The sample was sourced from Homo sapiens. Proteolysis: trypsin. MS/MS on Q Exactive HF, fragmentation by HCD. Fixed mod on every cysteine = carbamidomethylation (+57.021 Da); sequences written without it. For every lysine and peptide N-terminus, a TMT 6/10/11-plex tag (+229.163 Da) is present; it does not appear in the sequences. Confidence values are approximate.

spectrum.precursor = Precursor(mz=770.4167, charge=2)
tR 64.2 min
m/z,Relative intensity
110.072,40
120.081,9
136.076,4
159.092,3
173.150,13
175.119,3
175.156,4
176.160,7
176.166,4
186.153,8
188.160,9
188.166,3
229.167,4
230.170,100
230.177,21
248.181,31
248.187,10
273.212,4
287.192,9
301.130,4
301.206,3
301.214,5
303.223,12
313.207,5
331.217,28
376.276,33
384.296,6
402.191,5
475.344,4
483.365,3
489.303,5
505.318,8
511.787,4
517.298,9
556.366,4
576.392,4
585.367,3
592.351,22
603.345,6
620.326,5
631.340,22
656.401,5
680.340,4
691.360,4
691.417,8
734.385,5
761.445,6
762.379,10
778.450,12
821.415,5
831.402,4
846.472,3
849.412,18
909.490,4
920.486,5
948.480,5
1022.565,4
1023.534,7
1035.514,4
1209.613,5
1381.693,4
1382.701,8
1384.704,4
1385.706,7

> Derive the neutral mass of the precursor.
The neutral mass is 1538.819 Da, from (m/z − 1.00728) × 2.

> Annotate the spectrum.
376.276: y1, 505.318: y2, 592.351: y3, 691.417: y4, 778.450: y5, 909.490: y6, 1023.534: y7, 1209.613: y8, 331.217: b1, 517.298: b2, 631.340: b3, 762.379: b4, 849.412: b5, 948.480: b6, 1035.514: b7, 831.402: b5-H2O, 303.223: a1, 489.303: a2, 603.345: a3, 734.385: a4, 821.415: a5, 920.486: a6, 159.092: immonium W, 230.170: intact tag

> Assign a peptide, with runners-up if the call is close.
TWNMSVSEK
Probability correct: 99%